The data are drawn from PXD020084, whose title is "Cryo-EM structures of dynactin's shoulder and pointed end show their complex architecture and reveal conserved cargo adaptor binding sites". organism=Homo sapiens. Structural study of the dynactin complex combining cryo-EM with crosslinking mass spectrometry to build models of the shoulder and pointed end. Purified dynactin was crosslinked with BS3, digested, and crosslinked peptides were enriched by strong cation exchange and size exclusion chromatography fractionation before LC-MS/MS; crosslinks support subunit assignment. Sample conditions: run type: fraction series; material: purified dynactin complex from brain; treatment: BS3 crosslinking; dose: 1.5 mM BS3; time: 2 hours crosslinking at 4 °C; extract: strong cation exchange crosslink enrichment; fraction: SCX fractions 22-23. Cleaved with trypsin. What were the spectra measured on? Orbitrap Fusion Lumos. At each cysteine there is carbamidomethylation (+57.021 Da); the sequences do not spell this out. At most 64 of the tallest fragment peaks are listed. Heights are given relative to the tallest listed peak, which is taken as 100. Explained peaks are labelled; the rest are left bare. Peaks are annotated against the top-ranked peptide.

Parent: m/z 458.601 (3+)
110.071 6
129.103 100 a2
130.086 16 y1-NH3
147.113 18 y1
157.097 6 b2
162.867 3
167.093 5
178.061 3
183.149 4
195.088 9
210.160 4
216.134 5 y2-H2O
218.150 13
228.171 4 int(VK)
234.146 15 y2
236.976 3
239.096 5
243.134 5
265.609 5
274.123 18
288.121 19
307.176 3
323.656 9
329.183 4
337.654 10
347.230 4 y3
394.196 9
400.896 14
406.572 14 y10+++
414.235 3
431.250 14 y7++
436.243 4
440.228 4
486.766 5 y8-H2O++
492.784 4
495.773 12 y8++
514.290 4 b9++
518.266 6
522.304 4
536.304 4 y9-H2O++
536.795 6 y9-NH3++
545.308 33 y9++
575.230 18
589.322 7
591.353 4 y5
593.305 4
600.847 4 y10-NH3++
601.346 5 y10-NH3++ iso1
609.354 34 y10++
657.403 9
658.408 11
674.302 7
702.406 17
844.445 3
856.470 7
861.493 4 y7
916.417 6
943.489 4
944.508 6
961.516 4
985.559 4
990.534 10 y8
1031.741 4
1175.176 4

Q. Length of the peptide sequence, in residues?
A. 12 residues long.

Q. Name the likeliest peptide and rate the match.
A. GVKVENRPFLSK
Assignment confidence: secure, 99%